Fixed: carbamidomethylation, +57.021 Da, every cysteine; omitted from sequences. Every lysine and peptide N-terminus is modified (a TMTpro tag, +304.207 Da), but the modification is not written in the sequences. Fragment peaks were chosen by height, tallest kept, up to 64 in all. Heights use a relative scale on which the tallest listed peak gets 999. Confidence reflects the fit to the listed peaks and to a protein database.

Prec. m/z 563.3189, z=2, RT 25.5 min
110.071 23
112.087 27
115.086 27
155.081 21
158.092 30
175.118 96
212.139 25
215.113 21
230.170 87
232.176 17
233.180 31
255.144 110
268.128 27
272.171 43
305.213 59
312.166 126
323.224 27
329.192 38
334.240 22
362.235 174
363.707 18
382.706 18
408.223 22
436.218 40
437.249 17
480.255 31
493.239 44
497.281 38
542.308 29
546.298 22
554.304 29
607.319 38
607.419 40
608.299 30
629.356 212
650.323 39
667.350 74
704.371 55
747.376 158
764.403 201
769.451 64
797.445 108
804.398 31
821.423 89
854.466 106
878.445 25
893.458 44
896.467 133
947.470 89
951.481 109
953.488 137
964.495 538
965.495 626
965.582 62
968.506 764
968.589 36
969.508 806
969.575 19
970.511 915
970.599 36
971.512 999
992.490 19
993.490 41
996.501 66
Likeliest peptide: GPPGPSGPR [firm]
Chemical formula: C43[13C]7H81N13[15N]2O14; Calculated mass: 1124.6263 Da; Share of listed intensity explained: 19%; Bond coverage: 5 of 8; Measured neutral mass: 1124.623 Da
Peak annotations:
110.071 23 ?
112.087 27 immonium R-NH3
115.086 27 ?
155.081 21 ?
158.092 30 y1-NH3
175.118 96 y1
212.139 25 ?
215.113 21 ?
230.170 87 ?
232.176 17 ?
233.180 31 ?
255.144 110 y2-NH3
268.128 27 ?
272.171 43 y2
305.213 59 cleaved tag
312.166 126 y3-NH3
323.224 27 ?
329.192 38 y3
334.240 22 a1
362.235 174 b1
363.707 18 ?
382.706 18 y8 2+
408.223 22 ?
436.218 40 ?
437.249 17 ?
480.255 31 ?
493.239 44 ?
497.281 38 ?
542.308 29 ?
546.298 22 ?
554.304 29 ?
607.319 38 ?
607.419 40 ?
608.299 30 ?
629.356 212 ?
650.323 39 y7-NH3
667.350 74 y7
704.371 55 ?
747.376 158 y8-NH3
764.403 201 y8
769.451 64 a6
797.445 108 b6
804.398 31 ?
821.423 89 ?
854.466 106 b7
878.445 25 ?
893.458 44 ?
896.467 133 ?
947.470 89 ?
951.481 109 ?
953.488 137 ?
964.495 538 ?
965.495 626 ?
965.582 62 ?
968.506 764 ?
968.589 36 ?
969.508 806 ?
969.575 19 ?
970.511 915 ?
970.599 36 ?
971.512 999 ?
992.490 19 ?
993.490 41 ?
996.501 66 ?

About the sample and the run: Organism(s): Homo sapiens. Protein digestion was performed with trypsin. MS2 spectra: HCD, acquired on Orbitrap Exploris 480.